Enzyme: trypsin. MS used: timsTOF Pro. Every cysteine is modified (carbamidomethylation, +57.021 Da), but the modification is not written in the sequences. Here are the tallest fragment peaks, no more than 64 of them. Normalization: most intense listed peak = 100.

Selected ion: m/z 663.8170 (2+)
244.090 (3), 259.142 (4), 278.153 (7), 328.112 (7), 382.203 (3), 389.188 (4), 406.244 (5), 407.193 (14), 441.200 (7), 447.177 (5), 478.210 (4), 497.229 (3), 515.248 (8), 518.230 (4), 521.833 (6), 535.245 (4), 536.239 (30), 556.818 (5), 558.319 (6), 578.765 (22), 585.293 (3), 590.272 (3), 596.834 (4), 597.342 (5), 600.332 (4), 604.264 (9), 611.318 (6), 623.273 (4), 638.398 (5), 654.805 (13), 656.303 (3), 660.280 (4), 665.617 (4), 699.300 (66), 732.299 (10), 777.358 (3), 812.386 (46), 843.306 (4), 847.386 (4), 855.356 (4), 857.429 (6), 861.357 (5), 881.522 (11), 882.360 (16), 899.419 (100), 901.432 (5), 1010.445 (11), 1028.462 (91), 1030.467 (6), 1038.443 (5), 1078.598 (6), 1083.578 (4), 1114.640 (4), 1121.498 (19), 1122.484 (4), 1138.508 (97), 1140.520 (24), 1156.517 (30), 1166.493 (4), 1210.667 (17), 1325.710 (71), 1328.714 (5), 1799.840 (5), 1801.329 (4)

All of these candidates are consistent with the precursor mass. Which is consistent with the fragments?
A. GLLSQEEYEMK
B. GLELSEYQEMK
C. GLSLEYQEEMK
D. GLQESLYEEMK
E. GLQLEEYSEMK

Candidate D. Count the b and y ions that match: 5 for A, 5 for B, 6 for C, 10 for D and 5 for E.

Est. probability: 0.99
Fragment matches: y2 at 278.153, y3 at 407.193, y4 at 536.239, y5 at 699.300, y6 at 812.386, y7 at 899.419, y8 at 1028.462, y9 at 1156.517, y9(2+) at 578.765, b5 at 515.248, y3-H2O at 389.188, y4-H2O at 518.230, y8-H2O at 1010.445, y9-H2O at 1138.508, b5-H2O at 497.229, precursor-H2O(2+) at 654.805